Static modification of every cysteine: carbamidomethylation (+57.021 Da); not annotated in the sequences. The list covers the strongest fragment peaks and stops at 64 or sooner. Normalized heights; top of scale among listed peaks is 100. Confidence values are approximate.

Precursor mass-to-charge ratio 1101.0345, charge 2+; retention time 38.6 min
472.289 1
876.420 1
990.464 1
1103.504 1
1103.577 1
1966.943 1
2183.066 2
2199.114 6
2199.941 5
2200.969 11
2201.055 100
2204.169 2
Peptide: AYSLNEEYIKNPDEVNFR (0.60)
Ion assignments: 2201.055 (p), 876.420 (y7), 1966.943 (y16), 990.464 (y8)

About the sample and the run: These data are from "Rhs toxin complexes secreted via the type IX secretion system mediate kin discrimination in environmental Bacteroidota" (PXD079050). This one is from Chryseobacterium nematophagum. Recorded for this sample: material: culture supernatant (secreted proteins); time: overnight culture; extract: TCA precipitation. Peptides were generated by digestion with trypsin. Recorded on timsTOF HT.